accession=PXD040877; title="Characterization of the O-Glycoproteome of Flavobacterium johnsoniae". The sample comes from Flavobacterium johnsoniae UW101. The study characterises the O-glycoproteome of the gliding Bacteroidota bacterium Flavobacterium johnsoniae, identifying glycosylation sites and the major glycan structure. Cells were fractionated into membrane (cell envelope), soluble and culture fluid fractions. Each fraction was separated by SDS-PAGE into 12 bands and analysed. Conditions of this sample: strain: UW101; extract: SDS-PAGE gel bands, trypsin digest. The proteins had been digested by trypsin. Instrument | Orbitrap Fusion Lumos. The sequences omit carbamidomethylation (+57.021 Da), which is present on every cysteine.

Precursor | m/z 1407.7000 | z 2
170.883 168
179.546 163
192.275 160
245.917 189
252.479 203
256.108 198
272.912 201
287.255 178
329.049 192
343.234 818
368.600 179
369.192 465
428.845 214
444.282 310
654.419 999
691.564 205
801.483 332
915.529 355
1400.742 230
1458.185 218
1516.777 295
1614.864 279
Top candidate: WSLLNEDDQVVDSGNNLNFPITPVK
Match confidence: high, 90%
Formula: C125H192N32O42
Calculated monoisotopic mass: 2813.3872 Da
Precursor mass error: -0.6 ppm
Matched intensity: 57%
Bond coverage: 6 of 24
Source protein: Two component regulator three Y domain protein (Fjoh_0602, A5FMD2)
Protein positions: 1411-1435
Protein's organism: Flavobacterium johnsoniae
Stretches of unproven order: W1-D12, S13-L17, P20-I21, P23-K25
Labelled peaks: 256.108: b2-H2O; 343.234: y3; 369.192: b3-H2O; 444.282: y4; 654.419: y6; 801.483: y7; 915.529: y8; 1400.742: y13